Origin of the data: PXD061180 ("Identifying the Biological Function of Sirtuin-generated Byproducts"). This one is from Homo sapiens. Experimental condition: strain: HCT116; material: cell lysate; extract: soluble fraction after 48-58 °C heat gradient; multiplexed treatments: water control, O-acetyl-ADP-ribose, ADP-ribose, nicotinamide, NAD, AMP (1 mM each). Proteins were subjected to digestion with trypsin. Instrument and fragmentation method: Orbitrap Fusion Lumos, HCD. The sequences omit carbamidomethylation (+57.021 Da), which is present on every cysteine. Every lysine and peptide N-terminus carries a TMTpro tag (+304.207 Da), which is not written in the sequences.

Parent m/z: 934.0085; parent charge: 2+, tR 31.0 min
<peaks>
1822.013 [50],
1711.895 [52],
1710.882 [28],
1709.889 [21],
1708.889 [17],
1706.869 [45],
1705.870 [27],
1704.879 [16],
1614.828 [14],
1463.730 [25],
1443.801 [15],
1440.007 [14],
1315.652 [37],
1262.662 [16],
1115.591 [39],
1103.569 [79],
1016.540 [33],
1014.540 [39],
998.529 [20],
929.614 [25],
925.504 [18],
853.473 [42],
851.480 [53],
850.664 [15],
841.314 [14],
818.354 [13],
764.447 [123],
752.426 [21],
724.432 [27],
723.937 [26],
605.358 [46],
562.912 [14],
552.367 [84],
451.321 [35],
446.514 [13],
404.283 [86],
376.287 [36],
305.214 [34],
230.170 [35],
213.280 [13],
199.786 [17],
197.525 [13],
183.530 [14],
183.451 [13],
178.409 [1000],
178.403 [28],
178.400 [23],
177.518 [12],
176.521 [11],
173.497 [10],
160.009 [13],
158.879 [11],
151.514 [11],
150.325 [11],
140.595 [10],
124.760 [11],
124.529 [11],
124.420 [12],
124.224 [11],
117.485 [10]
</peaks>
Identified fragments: [(451.32, "y1 +K"), (552.37, "y2 +T"), (764.45, "y4 +PD"), (851.48, "y5 +S"), (1014.54, "y6 +Y"), (1115.59, "y7 +T"), (1262.66, "y8 +F"), (1463.73, "y10 +SN"), (404.28, "b1 +V"), (605.36, "b3 +SN"), (752.43, "b4 +F"), (853.47, "b5 +T"), (1016.54, "b6 +Y"), (1103.57, "b7 +S"), (1315.65, "b9 +PD"), (998.53, "b6-H2O"), (376.29, "a1"), (724.43, "a4"), (925.50, "p-NH3++"), (305.21, "cleaved tag")]
Peptide matches:
1. VSNFTYSPDTK, high
Modifications: only the fixed ones; Chemical formula: C72[13C]14H133N15[15N]4O26; Mass error: +0.2 ppm; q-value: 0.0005; Taxon: Homo sapiens; Measured neutral mass: 1866.002 Da; Specificity: one end was not made by the enzyme; Stretches of unproven order: S2-N3, P8-D9